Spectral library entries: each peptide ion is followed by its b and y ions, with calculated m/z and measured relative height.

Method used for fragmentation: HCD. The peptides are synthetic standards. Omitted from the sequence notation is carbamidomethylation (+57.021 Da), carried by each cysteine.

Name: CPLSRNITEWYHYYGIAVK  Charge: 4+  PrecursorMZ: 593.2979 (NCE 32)
147.1128  999 y1
246.1812  320 y2
258.0907  40 b2
317.2183  220 y3
364.6790  90 b6^2+
371.1747  200 b3
407.2289  160 y7^2+
421.2211  50 b7^2+
471.7449  50 b8^2+
475.7584  380 y8^2+
487.3239  170 y5
510.5856  30 y12^3+
519.9138  160 b12^3+
536.2662  190 b9^2+
557.2900  180 y9^2+
574.2682  110 b13^3+
629.3058  150 b10^2+
638.3283  50 y15^3+
647.6298  190 b15^3+
650.3872  430 y6
667.3390  559 y16^3+
705.0337  889 y17^3+
710.8375  40 b11^2+
714.8510  170 y11^2+
728.3508  120 b6
737.3846  909 y18^3+
765.3748  360 y12^2+
779.3670  230 b12^2+
813.4505  659 y7
841.4349  50 b7
860.8987  50 b13^2+
942.4303  50 b14^2+
950.5094  270 y8
970.9410  340 b15^2+
1027.4830  140 b16^2+
1063.0016  50 b17^2+
1071.5251  150 b9

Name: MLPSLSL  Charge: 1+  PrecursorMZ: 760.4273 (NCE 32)
219.1339  120 y2
245.1318  150 b2
332.2180  110 y3
342.1846  30 b3
419.2500  40 y4
429.2166  120 b4
516.3028  999 y5
542.3007  30 b5
629.3868  20 y6

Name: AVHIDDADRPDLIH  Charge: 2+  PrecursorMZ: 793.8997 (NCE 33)
156.0768  999 y1
269.1608  80 y2
308.1717  579 b3
421.2558  70 b4
594.3246  60 y5
603.2809  80 b11^2+
659.8229  80 b12^2+
708.8469  250 y12^2+
716.3650  70 b13^2+
750.4257  100 y6
936.4897  130 y8
1051.5167  170 y9
1166.5437  460 y10
1205.5546  100 b11
1279.6277  300 y11
1318.6385  60 b12
1431.7227  120 b13